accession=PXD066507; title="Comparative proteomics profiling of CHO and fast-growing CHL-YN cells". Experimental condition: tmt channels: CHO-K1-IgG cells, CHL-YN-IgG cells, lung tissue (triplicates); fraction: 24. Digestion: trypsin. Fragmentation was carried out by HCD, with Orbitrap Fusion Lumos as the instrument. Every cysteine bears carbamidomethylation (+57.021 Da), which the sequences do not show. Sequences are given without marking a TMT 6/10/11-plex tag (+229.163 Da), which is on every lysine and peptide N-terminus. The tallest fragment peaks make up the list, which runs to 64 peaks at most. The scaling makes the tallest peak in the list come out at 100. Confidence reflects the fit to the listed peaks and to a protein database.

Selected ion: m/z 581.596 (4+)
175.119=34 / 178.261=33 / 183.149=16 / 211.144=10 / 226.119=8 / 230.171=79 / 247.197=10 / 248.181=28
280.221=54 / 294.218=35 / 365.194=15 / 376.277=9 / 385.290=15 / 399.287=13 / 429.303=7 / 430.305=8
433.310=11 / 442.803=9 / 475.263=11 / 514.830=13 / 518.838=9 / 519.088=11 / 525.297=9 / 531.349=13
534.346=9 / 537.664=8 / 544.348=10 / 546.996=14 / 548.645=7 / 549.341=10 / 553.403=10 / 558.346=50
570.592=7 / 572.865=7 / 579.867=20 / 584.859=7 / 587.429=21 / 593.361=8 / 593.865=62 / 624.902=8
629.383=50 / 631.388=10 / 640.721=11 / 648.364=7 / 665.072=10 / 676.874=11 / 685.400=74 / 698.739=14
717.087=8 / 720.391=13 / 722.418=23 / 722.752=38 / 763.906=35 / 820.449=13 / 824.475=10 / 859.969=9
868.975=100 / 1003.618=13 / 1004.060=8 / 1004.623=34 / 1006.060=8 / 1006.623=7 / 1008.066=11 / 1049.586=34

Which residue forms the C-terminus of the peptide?
Arginine [R].

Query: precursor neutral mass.
M = (m/z − 1.00728) × 4 = 2322.355 Da.

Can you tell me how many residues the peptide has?
Residues: 18.

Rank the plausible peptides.
KPLSSGSAAPQRPIATQR [0.99]

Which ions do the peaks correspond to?
  175.12 y1 +R
  475.26 y4 +ATQ
  685.40 y6 +PI
  648.36 y12++
  676.87 y13++ +G
  720.39 y14++ +S
  763.91 y15++ +S
  820.45 y16++ +L
  868.98 y17++ +P
  587.43 b1 +K
  294.22 b1++
  399.29 b3++ +PL
  442.80 b4++ +S
  514.83 b6++ +SG
  558.35 b7++ +S
  593.87 b8++ +A
  629.38 b9++ +A
  547.00 b12+++ +PQR
  640.72 b15+++ +PIA
  717.09 b17+++ +TQ
  824.48 y7-NH3
  1049.59 y9-NH3
  525.30 y9-NH3++
  859.97 y17-H2O++
  549.34 b7-H2O++
  584.86 b8-H2O++
  183.15 internal-PL-CO
  211.14 internal-PL
  226.12 internal-PQ
  230.17 intact tag

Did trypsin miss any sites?
Missed sites: 0.

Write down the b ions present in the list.
b1, b3, b4, b6, b7, b8, b9, b12, b15 and b17.

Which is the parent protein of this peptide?
Microtubule-associated protein RP/EB family member 1 (Mapre1, G3HE84), residues 151 to 168 (other genes whose proteins hold it: 1).